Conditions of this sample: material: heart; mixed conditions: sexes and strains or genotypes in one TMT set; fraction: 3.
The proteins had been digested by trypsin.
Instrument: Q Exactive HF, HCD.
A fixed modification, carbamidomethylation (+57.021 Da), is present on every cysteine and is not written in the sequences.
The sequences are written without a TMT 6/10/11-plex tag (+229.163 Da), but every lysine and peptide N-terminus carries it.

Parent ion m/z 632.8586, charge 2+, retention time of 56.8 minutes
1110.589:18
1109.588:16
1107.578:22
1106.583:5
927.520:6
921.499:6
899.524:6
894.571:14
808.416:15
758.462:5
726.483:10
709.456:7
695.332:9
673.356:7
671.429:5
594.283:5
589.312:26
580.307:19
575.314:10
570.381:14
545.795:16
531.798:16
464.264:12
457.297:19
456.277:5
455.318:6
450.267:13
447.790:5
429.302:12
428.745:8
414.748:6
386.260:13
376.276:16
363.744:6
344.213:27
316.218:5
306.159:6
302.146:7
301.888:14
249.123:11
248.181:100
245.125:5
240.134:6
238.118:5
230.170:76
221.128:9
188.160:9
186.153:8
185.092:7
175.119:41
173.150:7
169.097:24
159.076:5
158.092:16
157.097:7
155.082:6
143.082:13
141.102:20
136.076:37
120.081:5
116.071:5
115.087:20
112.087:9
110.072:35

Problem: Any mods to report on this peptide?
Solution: The answer is no.

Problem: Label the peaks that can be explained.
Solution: 175.119 -> y1 +R; 594.283 -> y6; 695.332 -> y7 +T; 808.416 -> y8 +L; 921.499 -> y9 +I; 344.213 -> b1 +N; 457.297 -> b2 +I; 570.381 -> b3 +L; 671.429 -> b4 +T; 758.462 -> b5 +S; 158.092 -> y1-NH3; 245.125 -> y2-NH3; 302.146 -> y3-NH3; 316.218 -> a1; 429.302 -> a2; 112.087 -> imm(R-NH3); 230.170 -> tag ion

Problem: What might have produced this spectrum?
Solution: NILTSSTGSR (99%)

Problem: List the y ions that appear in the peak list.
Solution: y1, y6, y7, y8 and y9.

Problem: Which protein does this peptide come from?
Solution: Collagen alpha-3(VI) chain (Col6a3, E9PWQ3), residues 1115 to 1124.

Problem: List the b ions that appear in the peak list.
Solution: b1, b2, b3, b4 and b5.

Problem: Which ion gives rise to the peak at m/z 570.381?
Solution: The identity of the m/z 570.381 peak is b3: the first 3 residues (NIL), charge 1+.